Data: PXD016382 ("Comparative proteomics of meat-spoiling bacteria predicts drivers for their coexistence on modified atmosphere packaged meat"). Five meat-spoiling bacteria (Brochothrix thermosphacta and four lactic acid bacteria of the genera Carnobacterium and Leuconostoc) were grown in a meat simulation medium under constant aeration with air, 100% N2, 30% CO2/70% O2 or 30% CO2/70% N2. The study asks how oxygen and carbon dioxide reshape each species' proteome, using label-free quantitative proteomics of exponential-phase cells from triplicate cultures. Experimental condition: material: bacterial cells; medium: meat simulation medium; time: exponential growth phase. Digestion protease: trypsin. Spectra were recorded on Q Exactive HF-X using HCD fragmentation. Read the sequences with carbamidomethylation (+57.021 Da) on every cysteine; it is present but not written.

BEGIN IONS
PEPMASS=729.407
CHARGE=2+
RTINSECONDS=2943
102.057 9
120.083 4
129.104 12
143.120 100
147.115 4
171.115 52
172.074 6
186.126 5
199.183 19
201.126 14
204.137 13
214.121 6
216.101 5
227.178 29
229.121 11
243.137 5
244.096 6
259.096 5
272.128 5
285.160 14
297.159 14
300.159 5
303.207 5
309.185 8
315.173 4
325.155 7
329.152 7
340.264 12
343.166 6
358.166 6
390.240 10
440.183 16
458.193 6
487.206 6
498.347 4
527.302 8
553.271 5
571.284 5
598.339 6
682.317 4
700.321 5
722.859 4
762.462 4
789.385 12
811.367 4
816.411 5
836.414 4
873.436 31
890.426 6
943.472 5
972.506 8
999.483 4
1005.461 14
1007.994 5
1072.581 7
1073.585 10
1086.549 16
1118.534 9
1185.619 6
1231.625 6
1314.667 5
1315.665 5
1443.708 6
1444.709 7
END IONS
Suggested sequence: LLLIDTPESNTNK (confidence 0.99)
Modifications: none | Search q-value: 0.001 | Protein match: Thermonuclease family protein (RAK27_07500, A0AAW9JSK3) | Measured neutral mass: 1456.799 Da
Fragment ions: y1 147.115, y7 789.385, y8 890.426, y9 1005.461, y11 1231.625, b2 227.178, b3 340.264, y1-H2O 129.104, a2 199.183, immonium E 102.057